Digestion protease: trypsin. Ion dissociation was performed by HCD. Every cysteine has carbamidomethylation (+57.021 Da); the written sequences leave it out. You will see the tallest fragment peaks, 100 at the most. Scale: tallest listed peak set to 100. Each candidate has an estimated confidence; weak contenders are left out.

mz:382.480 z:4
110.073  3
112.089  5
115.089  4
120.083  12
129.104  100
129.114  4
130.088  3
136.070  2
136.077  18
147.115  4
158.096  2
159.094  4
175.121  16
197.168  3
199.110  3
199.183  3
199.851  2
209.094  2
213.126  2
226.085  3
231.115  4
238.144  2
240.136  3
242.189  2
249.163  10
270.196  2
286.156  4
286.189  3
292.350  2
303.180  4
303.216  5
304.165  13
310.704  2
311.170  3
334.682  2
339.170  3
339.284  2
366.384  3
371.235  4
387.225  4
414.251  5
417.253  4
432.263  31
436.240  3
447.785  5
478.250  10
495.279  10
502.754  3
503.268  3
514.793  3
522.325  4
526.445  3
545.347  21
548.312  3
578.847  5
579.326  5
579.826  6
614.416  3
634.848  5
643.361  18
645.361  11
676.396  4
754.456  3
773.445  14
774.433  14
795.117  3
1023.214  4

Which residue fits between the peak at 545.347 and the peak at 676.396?
Observed 131.049, residue mass 131.040, matched to methionine (M).

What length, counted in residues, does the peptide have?
12 residues.

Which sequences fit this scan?
LKENLRPMIERK [confident]

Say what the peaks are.
- 129.104: y1-18
- 432.263: y3
- 545.347: y4
- 643.361: y10^2
- 773.445: y6
- 303.216: y2
- 578.847: y9^2
- 634.848: y10-17^2
- 414.251: y3-18
- 112.089: immonium R-17
- 371.235: b3
- 417.253: b7-18^2
- 147.115: y1
- 387.225: y6^2
- 676.396: y5
- 129.114: immonium R
- 130.088: y1-17
- 754.456: b6
- 286.189: y2-17
- 242.189: b2

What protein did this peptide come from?
Dedicator of cytokinesis protein 8 (DOCK8, Q8NF50), residues 2053 to 2064.